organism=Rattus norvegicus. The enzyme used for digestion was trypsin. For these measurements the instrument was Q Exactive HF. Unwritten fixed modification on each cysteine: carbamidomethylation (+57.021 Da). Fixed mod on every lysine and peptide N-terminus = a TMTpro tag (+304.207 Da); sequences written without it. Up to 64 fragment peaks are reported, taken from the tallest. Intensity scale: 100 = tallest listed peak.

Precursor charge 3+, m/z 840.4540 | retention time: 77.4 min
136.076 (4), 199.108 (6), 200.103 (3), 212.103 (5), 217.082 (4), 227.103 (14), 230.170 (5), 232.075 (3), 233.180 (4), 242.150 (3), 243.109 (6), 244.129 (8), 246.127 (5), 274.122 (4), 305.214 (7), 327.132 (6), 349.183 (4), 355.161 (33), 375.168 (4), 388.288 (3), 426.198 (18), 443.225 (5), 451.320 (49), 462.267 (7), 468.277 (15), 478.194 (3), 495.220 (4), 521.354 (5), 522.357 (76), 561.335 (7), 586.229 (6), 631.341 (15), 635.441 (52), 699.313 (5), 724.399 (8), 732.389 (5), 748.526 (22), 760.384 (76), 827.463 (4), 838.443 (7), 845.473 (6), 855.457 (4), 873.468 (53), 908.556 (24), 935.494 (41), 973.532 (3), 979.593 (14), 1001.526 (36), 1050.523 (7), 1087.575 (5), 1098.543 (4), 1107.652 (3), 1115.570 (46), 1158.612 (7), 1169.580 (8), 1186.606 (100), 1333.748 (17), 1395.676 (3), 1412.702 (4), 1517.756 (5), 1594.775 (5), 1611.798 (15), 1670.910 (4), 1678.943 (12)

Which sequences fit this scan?
YYEIQNAPEQACLLAK
Confidence in the match: 0.99

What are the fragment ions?
451.32	y1+
522.36	y2+
635.44	y3+
748.53	y4+
908.56	y5+
979.59	y6+
1107.65	y7+
1333.75	y9+
468.28	b1+
631.34	b2+
760.38	b3+
873.47	b4+
1001.53	b5+
1115.57	b6+
1186.61	b7+
1412.70	b9+
1611.80	b11+
855.46	b4-H2O+
1098.54	b6-NH3+
1169.58	b7-NH3+
1395.68	b9-NH3+
1594.78	b11-NH3+
732.39	a3+
845.47	a4+
973.53	a5+
1087.58	a6+
1158.61	a7+
199.11	internal-PE-CO
200.10	internal-QA
227.10	internal-PE
232.08	internal-AC
242.15	internal-IQ
243.11	internal-QN
246.13	internal-CL-CO
274.12	internal-CL
355.16	internal-PEQ
426.20	internal-APEQ
586.23	internal-PEQAC
699.31	internal-PEQACL
136.08	imm Y
305.21	tag ion

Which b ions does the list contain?
b1, b2, b3, b4, b5, b6, b7, b9 and b11.

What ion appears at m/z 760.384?
You are looking at b3+ at m/z 760.384, which corresponds to the first 3 residues (YYE), charge 1+.